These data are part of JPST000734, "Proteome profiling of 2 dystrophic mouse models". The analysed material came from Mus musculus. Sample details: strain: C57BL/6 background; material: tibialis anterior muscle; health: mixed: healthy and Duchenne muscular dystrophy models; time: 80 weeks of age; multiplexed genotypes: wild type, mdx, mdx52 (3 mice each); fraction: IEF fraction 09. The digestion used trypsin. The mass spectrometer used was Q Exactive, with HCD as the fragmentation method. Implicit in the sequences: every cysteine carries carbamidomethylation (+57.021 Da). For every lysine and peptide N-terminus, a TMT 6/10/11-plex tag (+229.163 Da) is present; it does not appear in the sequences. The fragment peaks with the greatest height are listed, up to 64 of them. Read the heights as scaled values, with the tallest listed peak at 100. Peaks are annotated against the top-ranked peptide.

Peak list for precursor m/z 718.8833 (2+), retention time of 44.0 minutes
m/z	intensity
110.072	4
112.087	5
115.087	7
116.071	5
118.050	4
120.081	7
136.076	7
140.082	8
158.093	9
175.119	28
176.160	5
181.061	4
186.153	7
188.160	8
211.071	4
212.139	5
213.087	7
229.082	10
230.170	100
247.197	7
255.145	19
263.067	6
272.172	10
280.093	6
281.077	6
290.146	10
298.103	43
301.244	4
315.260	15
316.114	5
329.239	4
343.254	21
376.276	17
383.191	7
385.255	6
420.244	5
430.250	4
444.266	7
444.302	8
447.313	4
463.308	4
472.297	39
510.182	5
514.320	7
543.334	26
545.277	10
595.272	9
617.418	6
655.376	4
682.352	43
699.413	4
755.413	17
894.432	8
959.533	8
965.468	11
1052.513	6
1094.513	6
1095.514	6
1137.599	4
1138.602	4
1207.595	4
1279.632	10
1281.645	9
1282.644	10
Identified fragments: 230.17 cleaved tag | 682.35 y6 | 298.10 AD[Dehydrated]E internal | 472.30 b2 | 175.12 y1 | 543.33 b3 | 343.25 b1 | 255.15 y2-NH3 | 755.41 b5 | 315.26 a1 | 965.47 y9 | 272.17 y2 | 158.09 y1-NH3 | 894.43 y8 | 444.30 a2 | 280.09 AD[Dehydrated]E-H2O internal | 1052.51 b8 | 1095.51 y10 isotope | 385.26 y3 | 1094.51 y10 | 112.09 R-NH3 immonium | 510.18 PDAD[Dehydrated]E internal
Possible sequences: {"LEAPDAD[Dehydrated]ELPR": "fair, 75%", "LEAPDADE[Dehydrated]LPR": "speculative, 10%"}
Precursor neutral mass: 1435.752 Da